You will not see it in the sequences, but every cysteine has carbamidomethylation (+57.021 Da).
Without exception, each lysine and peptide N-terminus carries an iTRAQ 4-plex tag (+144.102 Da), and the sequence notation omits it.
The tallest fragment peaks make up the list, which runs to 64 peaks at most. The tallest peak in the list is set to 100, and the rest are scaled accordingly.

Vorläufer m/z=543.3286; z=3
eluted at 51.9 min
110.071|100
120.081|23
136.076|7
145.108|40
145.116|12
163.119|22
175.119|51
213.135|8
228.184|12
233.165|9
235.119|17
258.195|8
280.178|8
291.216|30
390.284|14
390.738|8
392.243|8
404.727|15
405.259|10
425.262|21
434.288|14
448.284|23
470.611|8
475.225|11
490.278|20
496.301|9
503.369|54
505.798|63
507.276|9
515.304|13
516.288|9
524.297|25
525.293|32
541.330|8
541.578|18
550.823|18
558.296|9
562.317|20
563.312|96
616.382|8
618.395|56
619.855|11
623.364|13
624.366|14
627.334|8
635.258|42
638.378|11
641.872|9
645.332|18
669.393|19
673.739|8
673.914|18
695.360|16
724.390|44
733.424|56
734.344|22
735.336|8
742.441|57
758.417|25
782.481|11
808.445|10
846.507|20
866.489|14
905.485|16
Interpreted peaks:
291.216,y1
390.284,y2
503.369,y3
618.395,y4
733.424,y5
846.507,y6
673.914,y9^2+
669.393,b3
782.481,b4
448.284,b5^2+
505.798,b6^2+
563.312,b7^2+
619.855,b8^2+
110.071,H immonium
Leading candidate: HKDIIDDLVK
Certainty: firm, 99%
Molecular formula: C65[13C]9H126N17[15N]3O20 | Monoisotopic mass: 1626.9670 Da | Error: -1.9 ppm | Backbone bonds with an ion: 8 of 9 | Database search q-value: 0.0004 | Species: Homo sapiens | Observed mass: 1626.964 Da | Residues the ladder does not order: K2-D3

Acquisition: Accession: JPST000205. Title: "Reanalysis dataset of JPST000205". The analysed material came from Homo sapiens. Sample conditions: strain: HCT116; material: cells; health: colorectal cancer; itraq mix: metastatic clone (116, 117) vs non-metastatic parent clone (114, 115). The digestion used trypsin. Mass spectrometer: LTQ Orbitrap Velos.